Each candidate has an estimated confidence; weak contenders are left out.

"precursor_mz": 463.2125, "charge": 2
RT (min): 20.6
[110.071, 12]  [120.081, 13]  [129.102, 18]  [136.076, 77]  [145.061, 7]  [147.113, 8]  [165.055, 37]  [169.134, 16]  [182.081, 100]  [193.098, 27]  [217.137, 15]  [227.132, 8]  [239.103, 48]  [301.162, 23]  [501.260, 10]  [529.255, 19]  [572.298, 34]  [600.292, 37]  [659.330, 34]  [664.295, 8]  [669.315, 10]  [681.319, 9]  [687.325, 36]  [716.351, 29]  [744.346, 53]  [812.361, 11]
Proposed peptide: SGRPMASGY (secure, 99%)
Modified residues: none; Elemental formula: C38H60N12O13S; Intensity explained: 74%; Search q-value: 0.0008; Source protein: A-kinase anchor protein 8-like (AKAP8L, Q9ULX6); Location: 189-197; Residues the ladder does not order: S1-G2, P4-M5
Fragment ions:
  182.081 y1
  136.076 imm(Y)
  744.346 b8
  239.103 y2
  600.292 b6
  687.325 b7
  572.298 a6
  659.330 a7
  716.351 a8
  301.162 b3
  529.255 b5
  501.260 a5
  669.315 b7-H2O
  145.061 b2

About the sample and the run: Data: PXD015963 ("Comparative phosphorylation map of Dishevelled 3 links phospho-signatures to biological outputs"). Taxonomy: Homo sapiens. Conditions of this sample: strain: HEK293T; material: cells, anti-FLAG immunoprecipitate (DVL3 gel band); genotype: FLAG-DVL3 overexpression; treatment: NEK2 co-expression; extract: unenriched digest. Proteolysis: trypsin. Spectra were recorded on LTQ Orbitrap Elite using HCD fragmentation.